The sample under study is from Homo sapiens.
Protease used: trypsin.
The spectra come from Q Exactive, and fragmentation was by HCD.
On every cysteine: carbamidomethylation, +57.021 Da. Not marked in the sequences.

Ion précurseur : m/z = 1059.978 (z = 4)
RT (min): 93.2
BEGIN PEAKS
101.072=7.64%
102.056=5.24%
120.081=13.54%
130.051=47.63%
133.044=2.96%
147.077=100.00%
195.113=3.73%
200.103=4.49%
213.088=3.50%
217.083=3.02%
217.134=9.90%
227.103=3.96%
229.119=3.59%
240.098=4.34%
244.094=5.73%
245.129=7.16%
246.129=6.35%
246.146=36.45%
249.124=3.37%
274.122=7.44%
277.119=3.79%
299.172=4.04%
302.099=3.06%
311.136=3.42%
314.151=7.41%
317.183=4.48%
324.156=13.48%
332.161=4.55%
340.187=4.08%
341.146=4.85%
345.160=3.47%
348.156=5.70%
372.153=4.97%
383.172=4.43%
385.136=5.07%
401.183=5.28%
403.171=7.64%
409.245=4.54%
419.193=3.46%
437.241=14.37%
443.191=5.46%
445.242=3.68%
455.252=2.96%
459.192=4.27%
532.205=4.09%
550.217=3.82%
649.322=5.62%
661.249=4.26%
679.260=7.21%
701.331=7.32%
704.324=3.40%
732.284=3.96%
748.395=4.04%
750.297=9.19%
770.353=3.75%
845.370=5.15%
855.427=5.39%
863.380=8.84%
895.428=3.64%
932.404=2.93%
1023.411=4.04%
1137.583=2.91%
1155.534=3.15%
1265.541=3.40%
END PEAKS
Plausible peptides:
#1 ADDTFEALCIEPFSSPPELPDVM[+15.9949]K[+114.0429]PQDSGSSANEQAVQ [high, 90%]
Modifications: oxidation on M23 and a diglycine remnant of ubiquitin on K24
Elemental formula: C179H274N46O69S2
Matched intensity: 88%
Bond coverage: 11 of 37
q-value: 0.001
Measured neutral mass: 4235.883 Da
Explained peaks: 101.072 = immonium Q; 102.056 = immonium E; 120.081 = immonium F; 130.051 = y1-NH3; 133.044 = immonium C(cam); 147.077 = y1; 195.113 = int(PP); 200.103 = int(QA); 213.088 = int(PD); 217.083 = int(DT); 217.134 = int(PF-CO); 227.103 = int(EP); 229.119 = y2-NH3; 244.094 = int(QD); 245.129 = int(PF); 246.129 = int(LC-CO); 246.146 = y2; 249.124 = int(TF); 274.122 = int(LC); 277.119 = int(FE); 299.172 = y3-H2O; 302.099 = b3; 314.151 = int(PFS-H2O); 317.183 = y3; 324.156 = int(PPE); 332.161 = int(PFS); 340.187 = int(IEP); 341.146 = int(PQD); 345.160 = int(ALC); 348.156 = int(FEA); 372.153 = int(NEQ); 385.136 = b4-H2O; 419.193 = int(PFSS); 437.241 = int(PPEL); 443.191 = int(ANEQ); 445.242 = y4; 459.192 = int(PDVM[+15.9949]); 532.205 = b5-H2O; 550.217 = b5; 649.322 = int(PPELPD); 661.249 = b6-H2O; 679.260 = b6; 701.331 = int(PDVM[+15.9949]K[+114.0429]); 732.284 = b7-H2O; 750.297 = b7; 845.370 = b8-H2O; 863.380 = b8; 1023.411 = b9; 1265.541 = b11